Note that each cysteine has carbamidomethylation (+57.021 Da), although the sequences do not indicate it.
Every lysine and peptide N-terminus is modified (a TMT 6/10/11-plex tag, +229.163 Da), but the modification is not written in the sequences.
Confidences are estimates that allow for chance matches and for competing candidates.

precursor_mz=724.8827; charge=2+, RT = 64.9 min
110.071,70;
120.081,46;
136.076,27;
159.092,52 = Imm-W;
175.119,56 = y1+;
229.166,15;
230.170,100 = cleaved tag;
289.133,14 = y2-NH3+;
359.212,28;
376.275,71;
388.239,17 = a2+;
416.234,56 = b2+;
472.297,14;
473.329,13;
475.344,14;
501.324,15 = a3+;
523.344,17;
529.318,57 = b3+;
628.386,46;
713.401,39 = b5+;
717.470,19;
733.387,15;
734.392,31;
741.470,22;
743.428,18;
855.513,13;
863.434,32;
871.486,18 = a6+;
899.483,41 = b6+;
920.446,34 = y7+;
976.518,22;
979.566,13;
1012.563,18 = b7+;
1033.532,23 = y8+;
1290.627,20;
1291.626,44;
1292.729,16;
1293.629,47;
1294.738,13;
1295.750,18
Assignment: GELPSWIMMR
Conf.: almost certain, 99%
Could also be: none close
PTMs: only the fixed ones; Error: -0.7 ppm; Share of listed intensity explained: 43%; Peptide ends: one end was not made by the enzyme; Residues the ladder does not order: G1-E2, P4-S5

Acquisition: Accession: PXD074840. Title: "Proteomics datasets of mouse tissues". The sample is from Mus musculus. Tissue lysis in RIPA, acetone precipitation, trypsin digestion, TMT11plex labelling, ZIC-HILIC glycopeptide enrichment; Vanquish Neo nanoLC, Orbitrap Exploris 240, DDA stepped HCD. Sample details: strain: C57BL/6N; sex: male and female mixed in TMT set. Proteins were subjected to digestion with trypsin. Mass spectrometer: Orbitrap Exploris 240. Fragmentation method: HCD.